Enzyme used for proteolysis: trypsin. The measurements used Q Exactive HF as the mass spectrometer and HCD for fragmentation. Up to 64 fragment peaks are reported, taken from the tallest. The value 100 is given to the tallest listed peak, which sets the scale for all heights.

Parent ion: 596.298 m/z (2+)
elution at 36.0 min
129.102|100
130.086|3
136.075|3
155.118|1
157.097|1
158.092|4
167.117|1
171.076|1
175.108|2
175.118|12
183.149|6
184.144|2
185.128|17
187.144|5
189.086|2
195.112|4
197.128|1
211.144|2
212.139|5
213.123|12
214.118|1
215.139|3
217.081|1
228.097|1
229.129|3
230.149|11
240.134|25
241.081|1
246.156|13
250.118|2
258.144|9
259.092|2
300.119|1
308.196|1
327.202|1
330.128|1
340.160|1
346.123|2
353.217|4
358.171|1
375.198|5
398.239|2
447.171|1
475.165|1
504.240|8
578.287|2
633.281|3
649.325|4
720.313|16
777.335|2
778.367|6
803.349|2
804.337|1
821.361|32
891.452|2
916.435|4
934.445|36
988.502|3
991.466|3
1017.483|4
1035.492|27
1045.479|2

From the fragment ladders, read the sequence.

Neutral precursor mass: 1190.581 Da, from m/z 596.298 at charge 2+.

y series, C-terminal residue first, counted from water plus a proton (19.018):
y1 175.118: +156.100 = R
y2 246.156: +71.038 = A
y3 375.198: +129.042 = E
y4 504.240: +129.042 = E
y5 633.281: +129.041 = E
y6 720.313: +87.032 = S
y7 821.361: +101.048 = T
y8 934.445: +113.084 = L/I
y9 1035.492: +101.047 = T
Step from the last y ion to MH+: 156.10 = V with the terminal +57.02

b series, read from the N-terminus, beginning at a proton (1.007):
b1 157.097: +156.090 = V with the terminal +57.02
b2 258.144: +101.047 = T

The matched peptide reads (cam)-VTLTSEEEAR and has a calculated mass of 1190.578 Da. The ladders do not distinguish L from I.

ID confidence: high
Peak identities: a1 129.102, y8 934.445, y7 821.361, y9 1035.492, b2-H2O 240.134, y6 720.313, y2 246.156, y1 175.118, a2 230.149, b2 258.144, y4 504.240, y3 375.198, internal TL-CO 187.144, y8-H2O 916.435, b3-H2O 353.217, y1-NH3 158.092, y5 633.281, internal TL 215.139, y2-NH3 229.129, internal EE 259.092, y7-H2O 803.349, internal SEE 346.123, internal TS 189.086, y7-NH3 804.337, internal TS-H2O 171.076, internal SE 217.081, b1 157.097, internal EE-H2O 241.081, internal SEEE 475.165, internal TL-H2O 197.128, y3-NH3 358.171, internal EEA 330.128, internal TSEE 447.171